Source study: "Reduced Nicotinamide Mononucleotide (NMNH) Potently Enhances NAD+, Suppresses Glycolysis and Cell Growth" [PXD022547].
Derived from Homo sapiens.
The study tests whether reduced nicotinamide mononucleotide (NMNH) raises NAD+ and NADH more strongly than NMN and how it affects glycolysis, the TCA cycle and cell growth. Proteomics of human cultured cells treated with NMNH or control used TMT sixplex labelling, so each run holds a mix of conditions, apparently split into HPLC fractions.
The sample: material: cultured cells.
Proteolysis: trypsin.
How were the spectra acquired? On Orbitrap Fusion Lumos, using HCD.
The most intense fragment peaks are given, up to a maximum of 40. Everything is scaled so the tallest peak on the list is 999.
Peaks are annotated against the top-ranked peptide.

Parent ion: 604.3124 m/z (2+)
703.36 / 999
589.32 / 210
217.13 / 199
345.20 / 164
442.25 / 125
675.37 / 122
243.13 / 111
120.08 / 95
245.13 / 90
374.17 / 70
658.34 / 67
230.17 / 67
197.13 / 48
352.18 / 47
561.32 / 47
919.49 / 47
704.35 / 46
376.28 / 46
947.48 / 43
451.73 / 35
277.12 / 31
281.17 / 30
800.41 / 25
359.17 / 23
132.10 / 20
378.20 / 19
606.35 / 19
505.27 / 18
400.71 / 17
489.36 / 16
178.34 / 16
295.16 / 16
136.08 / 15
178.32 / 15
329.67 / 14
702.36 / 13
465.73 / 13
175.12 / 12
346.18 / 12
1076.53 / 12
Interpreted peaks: 132.10 (y1), 505.27 (y4), 345.20 (b1), 442.25 (b2), 589.32 (b3), 703.36 (b4), 800.41 (b5), 947.48 (b6), 1076.53 (b7), 243.13 (y2-H2O), 561.32 (a3), 675.37 (a4), 919.49 (a6), 217.13 (int PF-CO), 245.13 (int PF), 277.12 (int FE), 359.17 (int PFN), 374.17 (int PFE), 120.08 (imm. F), 230.17 (whole tag)
Putative peptide: (+229.16)-DPFNPFEL
How sure: 0.99
Lower-ranked matches: none close
PTMs: a TMT 6/10/11-plex tag on the N-terminus
Chemical formula: C55[13C]4H83N10[15N]O16
Monoisotopic mass: 1206.6124 Da
Error: -1.8 ppm
Bond coverage: 7 of 7
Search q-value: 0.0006
Organism: Homo sapiens
Neutral mass: 1206.610 Da
Termini: one end was not made by the enzyme
Order not fixed by the main ion series: none